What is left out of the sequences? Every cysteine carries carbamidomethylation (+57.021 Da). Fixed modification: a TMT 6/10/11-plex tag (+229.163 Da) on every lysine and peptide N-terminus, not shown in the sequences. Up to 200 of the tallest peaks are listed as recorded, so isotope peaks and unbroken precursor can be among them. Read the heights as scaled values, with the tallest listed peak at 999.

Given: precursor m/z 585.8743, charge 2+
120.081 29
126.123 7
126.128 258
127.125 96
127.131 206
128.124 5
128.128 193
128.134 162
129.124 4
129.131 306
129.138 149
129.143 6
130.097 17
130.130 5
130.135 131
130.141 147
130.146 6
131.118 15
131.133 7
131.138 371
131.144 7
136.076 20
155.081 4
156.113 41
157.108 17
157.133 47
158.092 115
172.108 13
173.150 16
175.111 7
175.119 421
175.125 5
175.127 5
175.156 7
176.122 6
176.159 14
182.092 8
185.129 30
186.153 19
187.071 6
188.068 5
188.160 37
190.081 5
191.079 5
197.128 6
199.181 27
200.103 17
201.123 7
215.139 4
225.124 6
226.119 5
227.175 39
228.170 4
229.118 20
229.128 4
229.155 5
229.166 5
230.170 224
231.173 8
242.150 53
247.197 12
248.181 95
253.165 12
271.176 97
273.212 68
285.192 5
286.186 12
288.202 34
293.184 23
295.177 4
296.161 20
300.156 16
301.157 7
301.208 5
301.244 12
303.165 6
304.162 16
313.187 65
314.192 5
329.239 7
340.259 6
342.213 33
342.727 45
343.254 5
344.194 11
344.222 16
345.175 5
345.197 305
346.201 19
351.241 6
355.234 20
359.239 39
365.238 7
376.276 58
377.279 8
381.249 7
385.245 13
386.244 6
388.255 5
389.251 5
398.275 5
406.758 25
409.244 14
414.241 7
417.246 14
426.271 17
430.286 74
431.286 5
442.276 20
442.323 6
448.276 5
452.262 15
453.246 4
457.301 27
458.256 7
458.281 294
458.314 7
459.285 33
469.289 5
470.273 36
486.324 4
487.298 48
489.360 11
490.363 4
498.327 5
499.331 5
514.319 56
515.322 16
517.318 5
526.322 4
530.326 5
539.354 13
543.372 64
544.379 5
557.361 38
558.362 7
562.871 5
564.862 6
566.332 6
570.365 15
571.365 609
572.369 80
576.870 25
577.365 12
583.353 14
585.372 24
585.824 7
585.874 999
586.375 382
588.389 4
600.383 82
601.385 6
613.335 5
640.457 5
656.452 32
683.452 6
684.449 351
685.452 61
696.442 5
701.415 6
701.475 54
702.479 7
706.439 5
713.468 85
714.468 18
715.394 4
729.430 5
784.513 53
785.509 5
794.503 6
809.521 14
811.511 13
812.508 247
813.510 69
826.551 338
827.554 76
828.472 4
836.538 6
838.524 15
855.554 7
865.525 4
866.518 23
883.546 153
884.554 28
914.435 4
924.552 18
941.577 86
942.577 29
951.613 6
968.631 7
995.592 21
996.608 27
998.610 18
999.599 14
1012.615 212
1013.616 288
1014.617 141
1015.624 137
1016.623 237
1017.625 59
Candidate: DLLLQALR [99%]
Mods: only the fixed ones
Formula: C50[13C]4H96N13[15N]O14
Calculated monoisotopic mass: 1169.7335 Da
Explained intensity: 75%
Bond coverage: 7 of 7
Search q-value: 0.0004
From protein: Apoptosis-associated speck-like protein containing a CARD (PYCARD, Q9ULZ3)
Order not fixed by the main ion series: none
Identified fragments:
585.874	precursor++
571.365	b(3)
175.119	y(1)
586.375	precursor++ isotope
131.138	reporter
684.449	b(4)
826.551	y(7)
129.131	reporter
345.197	b(1)
458.281	b(2)
126.128	reporter
812.508	b(5)
230.170	whole tag
127.131	reporter
128.128	reporter
128.134	reporter
883.546	b(6)
129.138	reporter
130.141	reporter
130.135	reporter
158.092	y(1)-NH3
271.176	y(2)-NH3
127.125	reporter
713.468	y(6)
600.383	y(5)
572.369	b(3) isotope
827.554	y(7) isotope
430.286	a(2)
813.510	b(5) isotope
313.187	int LQA
543.372	a(3)
685.452	b(4) isotope
242.150	int LQ
784.513	a(5)
487.298	y(4)
157.133	int AL-CO
227.175	int LL
359.239	y(3)
470.273	y(4)-NH3
288.202	y(2)
342.213	y(3)-NH3
459.285	b(2) isotope
656.452	a(4)
185.129	int AL
884.554	b(6) isotope
199.181	int LL-CO
576.870	precursor-H2O++
866.518	b(6)-NH3
355.234	int LLQ
346.201	b(1) isotope
714.468	y(6) isotope
426.271	int LLQA
157.108	y(1)-H2O
200.103	int QA
583.353	y(5)-NH3
809.521	y(7)-NH3
172.108	int QA-CO
577.365	precursor-NH3++
231.173	whole tag isotope
126.123	reporter
131.133	reporter
855.554	a(6)
131.144	reporter
601.385	y(5) isotope
129.143	reporter
340.259	int LLL
130.146	reporter
794.503	b(5)-H2O
431.286	a(2) isotope
785.509	a(5) isotope
128.124	reporter
469.289	y(4)-H2O
696.442	y(6)-NH3
130.130	reporter
314.192	int LQA isotope
544.379	a(3) isotope
129.124	reporter

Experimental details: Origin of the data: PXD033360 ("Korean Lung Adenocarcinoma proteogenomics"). Source species: Homo sapiens. Sample details: material: lung tissue; clinical group: never-smoker lung adenocarcinoma without EGFR or ALK alteration; extract: tryptic peptides, high-pH reversed-phase fraction, global proteome; fraction: 22. The protease here was trypsin. MS instrument: Q Exactive | fragmentation: HCD.